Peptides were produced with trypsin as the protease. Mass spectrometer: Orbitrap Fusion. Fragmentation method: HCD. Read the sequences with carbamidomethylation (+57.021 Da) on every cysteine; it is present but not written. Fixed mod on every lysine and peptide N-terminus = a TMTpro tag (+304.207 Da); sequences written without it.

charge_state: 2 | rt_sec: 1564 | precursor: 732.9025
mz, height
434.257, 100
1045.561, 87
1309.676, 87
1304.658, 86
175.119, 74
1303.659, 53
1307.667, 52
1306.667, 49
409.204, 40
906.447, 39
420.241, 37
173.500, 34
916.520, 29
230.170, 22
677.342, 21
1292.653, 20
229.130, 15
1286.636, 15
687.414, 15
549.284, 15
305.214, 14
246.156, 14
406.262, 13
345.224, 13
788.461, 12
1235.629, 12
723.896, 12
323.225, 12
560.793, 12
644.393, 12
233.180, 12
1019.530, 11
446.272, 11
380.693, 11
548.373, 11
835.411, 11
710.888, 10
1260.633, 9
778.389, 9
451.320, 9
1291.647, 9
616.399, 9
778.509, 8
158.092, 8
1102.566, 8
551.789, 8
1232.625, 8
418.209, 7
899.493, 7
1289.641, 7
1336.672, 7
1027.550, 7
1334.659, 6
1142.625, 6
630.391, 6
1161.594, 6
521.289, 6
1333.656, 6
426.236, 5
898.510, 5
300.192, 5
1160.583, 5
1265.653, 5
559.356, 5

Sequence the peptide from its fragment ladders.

From precursor m/z 732.9025 and charge 2+, the neutral mass comes to 1463.790 Da.

y series, read from the C-terminus, beginning at water plus a proton (19.018):
y1 175.119: +156.101 = R
y2 246.156: +71.037 = A
y3 345.224: +99.068 = V
y4 446.272: +101.048 = T
y5 559.356: +113.084 = L/I
y6 630.391: +71.035 = A
y7 687.414: +57.023 = G
y8 788.461: +101.047 = T
y9 916.520: +128.059 = Q
y10 1045.561: +129.041 = E
Remainder from the last y ion to MH+: 419.24 = D with the terminal +304.21

Series: b; read from: N-terminus; start: a proton (1.007):
b1 420.241: +419.234 = D with the terminal +304.21
b2 549.284: +129.043 = E
b3 677.342: +128.058 = Q
b4 778.389: +101.047 = T
b5 835.411: +57.022 = G
b6 906.447: +71.036 = A
b7 1019.530: +113.083 = L/I

The spectrum is assigned to DEQTGAITVAR, calculated mass 1463.790 Da. The mass differences alone cannot distinguish L from I.

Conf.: 0.99
Assignments: 175.12 y1+ +R, 246.16 y2+ +A, 345.22 y3+ +V, 446.27 y4+ +T, 559.36 y5+ +I, 630.39 y6+ +A, 687.41 y7+ +G, 788.46 y8+ +T, 916.52 y9+ +Q, 1045.56 y10+ +E, 420.24 b1+ +D, 549.28 b2+ +E, 677.34 b3+ +Q, 778.39 b4+ +T, 835.41 b5+ +G, 906.45 b6+ +A, 1019.53 b7+ +I, 158.09 y1-NH3+, 229.13 y2-NH3+, 898.51 y9-H2O+, 899.49 y9-NH3+, 1027.55 y10-H2O+, 1102.57 b8-H2O+, 521.29 a2+, 723.90 precursor-H2O++, 305.21 whole tag